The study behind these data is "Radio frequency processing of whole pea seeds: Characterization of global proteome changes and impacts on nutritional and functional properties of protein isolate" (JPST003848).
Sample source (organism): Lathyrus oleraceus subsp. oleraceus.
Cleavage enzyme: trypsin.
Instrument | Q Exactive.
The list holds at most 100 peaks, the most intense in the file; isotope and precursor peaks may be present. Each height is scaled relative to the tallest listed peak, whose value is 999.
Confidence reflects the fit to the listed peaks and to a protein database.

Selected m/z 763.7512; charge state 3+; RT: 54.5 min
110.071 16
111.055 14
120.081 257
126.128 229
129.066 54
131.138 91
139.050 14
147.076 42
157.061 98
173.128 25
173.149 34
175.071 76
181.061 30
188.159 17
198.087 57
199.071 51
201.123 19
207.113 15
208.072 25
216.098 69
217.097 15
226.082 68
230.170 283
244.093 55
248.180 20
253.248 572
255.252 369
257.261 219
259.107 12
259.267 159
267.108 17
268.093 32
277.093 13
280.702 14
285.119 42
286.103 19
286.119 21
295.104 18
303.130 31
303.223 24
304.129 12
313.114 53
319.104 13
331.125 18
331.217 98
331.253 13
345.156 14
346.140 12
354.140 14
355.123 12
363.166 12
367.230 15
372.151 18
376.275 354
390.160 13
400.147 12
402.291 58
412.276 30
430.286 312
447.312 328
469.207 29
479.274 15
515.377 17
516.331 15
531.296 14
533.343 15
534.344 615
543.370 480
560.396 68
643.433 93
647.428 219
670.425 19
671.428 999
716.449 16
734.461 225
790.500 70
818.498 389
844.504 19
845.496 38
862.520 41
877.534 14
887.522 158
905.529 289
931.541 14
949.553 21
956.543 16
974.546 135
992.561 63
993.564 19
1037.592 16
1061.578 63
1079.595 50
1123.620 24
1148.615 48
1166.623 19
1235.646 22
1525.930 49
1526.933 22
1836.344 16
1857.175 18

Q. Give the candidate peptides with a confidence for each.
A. [TMT6plex]-TVLQFSSSSSSSQSLSAK[TMT6plex] - 99%

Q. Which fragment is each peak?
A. 671.428 b4; 534.344 y3; 543.370 b3; 818.498 b5; 376.275 y1; 447.312 y2; 430.286 b2; 905.529 b6; 230.170 whole tag; 120.081 immonium F; 126.128 tag reporter; 734.461 y5; 647.428 y4; 887.522 b6-H2O; 974.546 b7-H2O; 331.217 b1; 157.061 int SS-H2O; 643.433 a4; 131.138 tag reporter; 175.071 int SS; 790.500 a5; 216.098 int SQ; 992.561 b7; 1061.578 b8-H2O; 402.291 a2; 198.087 int SQ-H2O; 1079.595 b8; 1148.615 b9-H2O; 285.119 int SSQ-H2O; 147.076 int SS-CO; 862.520 y6; 845.496 y6-NH3; 303.130 int SSQ; 412.276 b2-H2O; 173.128 int SL-CO; 1123.620 y9; 303.223 a1; 1235.646 b10-H2O; 949.553 y7; 1166.623 b9; 844.504 y6-H2O; 201.123 int SL; 993.564 b7 isotope; 515.377 a3; 716.449 y5-H2O; 516.331 y3-H2O; 345.156 int QFS-H2O; 877.534 a6; 931.541 y7-H2O; 390.160 int SSSQ; 363.166 int QFS

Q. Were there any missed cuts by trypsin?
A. It has none.

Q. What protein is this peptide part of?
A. Eukaryotic translation initiation factor 3 subunit F (KIW84_053718, A0A9D4WTV4, Pisum sativum), residues 7 to 24.

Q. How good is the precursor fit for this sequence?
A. Expected m/z 763.7495; deviation +2.3 ppm.

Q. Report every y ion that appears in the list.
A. y1, y2, y3, y4, y5, y6, y7 and y9.